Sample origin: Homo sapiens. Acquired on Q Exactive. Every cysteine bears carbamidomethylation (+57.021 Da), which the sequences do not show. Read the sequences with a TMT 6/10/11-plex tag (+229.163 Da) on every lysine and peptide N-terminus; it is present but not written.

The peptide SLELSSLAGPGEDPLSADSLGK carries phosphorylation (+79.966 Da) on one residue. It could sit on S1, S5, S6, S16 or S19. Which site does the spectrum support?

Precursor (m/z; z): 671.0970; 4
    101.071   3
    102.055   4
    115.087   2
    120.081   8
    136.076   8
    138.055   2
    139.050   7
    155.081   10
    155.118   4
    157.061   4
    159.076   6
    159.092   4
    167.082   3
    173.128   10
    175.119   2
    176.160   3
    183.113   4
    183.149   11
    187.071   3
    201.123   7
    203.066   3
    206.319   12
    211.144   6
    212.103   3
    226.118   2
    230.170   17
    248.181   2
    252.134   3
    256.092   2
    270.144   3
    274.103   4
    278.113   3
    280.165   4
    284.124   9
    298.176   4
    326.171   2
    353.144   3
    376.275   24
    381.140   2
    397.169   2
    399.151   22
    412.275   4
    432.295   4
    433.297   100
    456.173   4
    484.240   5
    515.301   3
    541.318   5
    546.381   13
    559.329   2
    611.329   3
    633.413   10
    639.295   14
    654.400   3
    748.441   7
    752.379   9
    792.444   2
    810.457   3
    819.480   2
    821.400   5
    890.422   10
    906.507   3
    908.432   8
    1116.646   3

Result: site S1, S[+79.9663]LELSSLAGPGEDPLSADSLGK. Supporting ion data: b1 at 397.169, b3 at 639.295 and b4 at 752.379. Fit: S1, not S5. Take b1 at 397.169, b3 at 639.295 and b4 at 752.379: this evidence fits S1 and not S6. There is a fit between b3 at 639.295, b4 at 752.379 and y7 at 906.507 and S1, and none between b3 at 639.295, b4 at 752.379 and y7 at 906.507 and S16.

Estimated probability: 99%
Marked peaks:
- y2, 433.297
- y1, 376.275
- internal-PGED, 399.151
- whole tag, 230.170
- b3, 639.295
- y3, 546.381
- internal-PL-28, 183.149
- internal-LS-28, 173.128
- y4, 633.413
- internal-GP, 155.081
- b4, 752.379
- internal-PGE, 284.124
- b6-18, 908.432
- y5, 748.441
- internal-LS, 201.123
- internal-SA, 159.076
- internal-PL, 211.144
- b5-18, 821.400
- b3-98, 541.318
- internal-PLSAD, 484.240
- internal-SAD, 274.103
- internal-LS-18, 183.113
- internal-PLS, 298.176
- b2-98, 412.275
- immonium E, 102.055
- internal-PLS-18, 280.165
- y7, 906.507
- y9, 1116.646
- internal-GPG, 212.103
- internal-GE, 187.071
- internal-DS, 203.066
- b4-98, 654.400
- y6, 819.480
- internal-AGP, 226.118
- internal-SAD-18, 256.092
- b1, 397.169
- internal-DPL, 326.171